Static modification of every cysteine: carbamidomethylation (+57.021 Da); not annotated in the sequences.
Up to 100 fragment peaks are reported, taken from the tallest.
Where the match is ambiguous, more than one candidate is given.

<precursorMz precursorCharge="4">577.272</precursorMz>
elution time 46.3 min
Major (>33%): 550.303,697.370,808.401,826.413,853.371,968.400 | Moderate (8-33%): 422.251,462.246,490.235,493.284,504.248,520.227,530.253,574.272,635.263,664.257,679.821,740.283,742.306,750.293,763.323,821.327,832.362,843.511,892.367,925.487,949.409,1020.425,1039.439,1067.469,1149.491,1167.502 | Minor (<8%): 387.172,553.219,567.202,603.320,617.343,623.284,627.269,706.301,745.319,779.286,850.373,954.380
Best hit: DVFAGIDPDLDAQVEFGAFQK, carrying an aluminium ion in place of three protons (+23.958 Da) at an undetermined site 0.90
Measured neutral mass: 2305.059 Da
Identified fragments: y3 = 422.251, b5 = 490.235, y4 = 493.284, internal QVEF = 504.248, y5 = 550.303, b6 = 603.320, y6 = 697.370, b7 = 742.306, y7-18 = 808.401, y7 = 826.413, y8 = 925.487, b9 = 954.380, b10 = 1067.469

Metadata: The sample originates from Arabidopsis thaliana. Sample details: strain: Col-0; time: 2.5 weeks growth; medium: soil, 16 hour photoperiod. Proteins were subjected to digestion with trypsin. The instrument used was Q Exactive.